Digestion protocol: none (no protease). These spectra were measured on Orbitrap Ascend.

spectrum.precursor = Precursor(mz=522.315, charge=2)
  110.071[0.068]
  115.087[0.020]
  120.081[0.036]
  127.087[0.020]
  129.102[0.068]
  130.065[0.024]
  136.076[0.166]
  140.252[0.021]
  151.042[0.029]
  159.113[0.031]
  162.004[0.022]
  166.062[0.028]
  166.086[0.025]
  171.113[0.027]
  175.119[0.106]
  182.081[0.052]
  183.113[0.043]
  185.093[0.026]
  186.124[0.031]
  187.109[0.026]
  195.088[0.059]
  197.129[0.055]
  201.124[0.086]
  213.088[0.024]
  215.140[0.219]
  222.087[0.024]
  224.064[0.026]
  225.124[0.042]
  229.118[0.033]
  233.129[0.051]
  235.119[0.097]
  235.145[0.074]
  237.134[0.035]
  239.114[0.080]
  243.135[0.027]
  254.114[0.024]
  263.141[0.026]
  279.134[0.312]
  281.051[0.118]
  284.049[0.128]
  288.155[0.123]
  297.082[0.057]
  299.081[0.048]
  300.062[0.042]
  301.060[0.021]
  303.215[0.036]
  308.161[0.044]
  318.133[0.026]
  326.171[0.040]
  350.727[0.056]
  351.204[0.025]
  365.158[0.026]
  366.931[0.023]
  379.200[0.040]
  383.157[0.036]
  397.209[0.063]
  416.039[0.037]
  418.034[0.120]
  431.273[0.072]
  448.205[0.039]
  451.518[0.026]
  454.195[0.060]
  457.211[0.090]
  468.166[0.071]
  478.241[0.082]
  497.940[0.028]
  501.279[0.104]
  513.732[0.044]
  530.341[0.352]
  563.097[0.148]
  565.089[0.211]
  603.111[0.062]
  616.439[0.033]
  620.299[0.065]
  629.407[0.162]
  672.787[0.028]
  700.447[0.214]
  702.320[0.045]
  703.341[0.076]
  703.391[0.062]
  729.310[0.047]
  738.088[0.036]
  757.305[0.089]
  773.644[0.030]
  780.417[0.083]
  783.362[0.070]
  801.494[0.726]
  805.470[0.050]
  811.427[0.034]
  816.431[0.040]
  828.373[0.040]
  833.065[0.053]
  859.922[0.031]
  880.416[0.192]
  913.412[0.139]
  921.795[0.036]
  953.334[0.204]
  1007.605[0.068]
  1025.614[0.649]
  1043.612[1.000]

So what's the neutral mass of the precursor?
Taking the proton mass 1.00728 off the m/z and then multiplying by 2 gives 1042.615 Da.

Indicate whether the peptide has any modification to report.
No, there is none to report.

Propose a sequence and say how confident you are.
ELTAVVQKR (confidence 99%)

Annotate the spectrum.
m/z 801.49: y7
m/z 530.34: y4
m/z 215.14: a2
m/z 700.45: y6
m/z 629.41: y5
m/z 175.12: y1
m/z 431.27: y3
m/z 397.21: b4-H2O
m/z 350.73: y6^2+
m/z 225.12: b2-H2O
m/z 326.17: b3-H2O
m/z 303.22: y2
m/z 243.14: b2

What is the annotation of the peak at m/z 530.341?
The peak at m/z 530.341 is y4: the last 4 residues (VQKR), charge 1+.

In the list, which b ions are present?
b2.